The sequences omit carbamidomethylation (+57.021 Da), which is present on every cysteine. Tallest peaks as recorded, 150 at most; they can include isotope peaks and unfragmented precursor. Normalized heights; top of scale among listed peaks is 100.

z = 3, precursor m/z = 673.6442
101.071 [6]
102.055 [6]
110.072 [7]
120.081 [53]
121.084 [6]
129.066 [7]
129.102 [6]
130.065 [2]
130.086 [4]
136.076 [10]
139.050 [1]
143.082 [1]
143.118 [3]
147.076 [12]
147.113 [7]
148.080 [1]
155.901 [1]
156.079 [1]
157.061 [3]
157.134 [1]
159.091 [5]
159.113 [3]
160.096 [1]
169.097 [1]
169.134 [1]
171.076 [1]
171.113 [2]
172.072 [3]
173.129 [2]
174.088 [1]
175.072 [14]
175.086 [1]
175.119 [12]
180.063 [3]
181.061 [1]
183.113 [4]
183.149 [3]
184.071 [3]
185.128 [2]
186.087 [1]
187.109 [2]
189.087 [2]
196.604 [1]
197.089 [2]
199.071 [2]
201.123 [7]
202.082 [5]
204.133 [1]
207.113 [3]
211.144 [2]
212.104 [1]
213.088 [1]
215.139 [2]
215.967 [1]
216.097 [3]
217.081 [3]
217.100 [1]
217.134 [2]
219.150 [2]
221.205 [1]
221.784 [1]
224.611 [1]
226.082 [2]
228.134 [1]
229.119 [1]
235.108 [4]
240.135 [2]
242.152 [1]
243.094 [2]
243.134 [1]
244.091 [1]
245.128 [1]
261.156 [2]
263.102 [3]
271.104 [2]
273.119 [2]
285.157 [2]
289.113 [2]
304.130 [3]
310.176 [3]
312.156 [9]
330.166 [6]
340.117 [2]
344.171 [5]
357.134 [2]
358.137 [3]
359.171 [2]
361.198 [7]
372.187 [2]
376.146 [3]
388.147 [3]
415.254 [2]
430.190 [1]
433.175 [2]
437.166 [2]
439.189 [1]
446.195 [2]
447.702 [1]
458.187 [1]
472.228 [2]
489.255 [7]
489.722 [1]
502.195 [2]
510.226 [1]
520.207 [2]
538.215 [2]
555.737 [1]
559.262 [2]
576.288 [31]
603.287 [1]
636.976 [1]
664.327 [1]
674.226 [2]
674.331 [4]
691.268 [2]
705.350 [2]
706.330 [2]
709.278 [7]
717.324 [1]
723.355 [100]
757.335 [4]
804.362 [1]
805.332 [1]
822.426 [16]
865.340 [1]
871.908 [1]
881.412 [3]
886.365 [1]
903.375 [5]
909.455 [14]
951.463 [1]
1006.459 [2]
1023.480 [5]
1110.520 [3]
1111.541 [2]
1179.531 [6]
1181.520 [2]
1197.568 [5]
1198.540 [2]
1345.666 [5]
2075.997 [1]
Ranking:
1. SSFDTNGISSNSVFSQWR [almost certain]
Share of listed intensity explained: 68% | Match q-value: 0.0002 | From protein: 5,6-dihydroxyindole-2-carboxylic acid oxidase (tyrp1b, Q6DGE4)
Ion assignments:
* 175.119 = y1
* 361.198 = y2
* 489.255 = y3
* 245.128 = y3²⁺
* 576.288 = y4
* 723.355 = y5
* 822.426 = y6
* 909.455 = y7
* 1110.520 = y9
* 1197.568 = y10
* 175.072 = b2
* 437.166 = b4
* 538.215 = b5
* 709.278 = b7
* 344.171 = y2-NH3
* 472.228 = y3-NH3
* 559.262 = y4-NH3
* 705.350 = y5-H2O
* 706.330 = y5-NH3
* 157.061 = b2-H2O
* 304.130 = b3-H2O
* 520.207 = b5-H2O
* 691.268 = b7-H2O
* 804.362 = b8-H2O
* 805.332 = b8-NH3
* 147.076 = a2
* 143.118 = GI-CO internal
* 159.113 = SV-CO internal
* 169.097 = SV-H2O internal
* 171.113 = GI internal
* 172.072 = NG internal
* 173.129 = IS-CO internal
* 174.088 = SN-CO internal
* 183.113 = IS-H2O internal
* 184.071 = SN-H2O internal
* 187.109 = SV internal
* 189.087 = DT-CO internal
* 199.071 = DT-H2O internal
* 201.123 = IS internal
* 202.082 = SN internal
* 207.113 = SF-CO internal
* 216.097 = TN internal
* 217.081 = DT internal
* 235.108 = SF internal
* 263.102 = FD internal
* 271.104 = SSN-H2O internal
* 273.119 = TNG internal
* 285.157 = NGI internal
* 289.113 = SSN internal
* 372.187 = NGIS internal
* 376.146 = SSNS internal
* 388.147 = DTNG internal
* 101.071 = imm. Q
* 120.081 = imm. F
* 159.091 = imm. W
* 121.084 = imm. F iso1
* 148.080 = a2 iso1
* 160.096 = imm. W iso1
* 217.100 = TN internal iso1

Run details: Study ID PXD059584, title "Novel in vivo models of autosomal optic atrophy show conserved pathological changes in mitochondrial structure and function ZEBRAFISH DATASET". The specimen is from Danio rerio. The sample: material: larval heads. Protease for the digest: trypsin. MS instrument: Q Exactive. These are deconvoluted peaks, so an ion of higher charge, the precursor included, can appear at its 1+ m/z.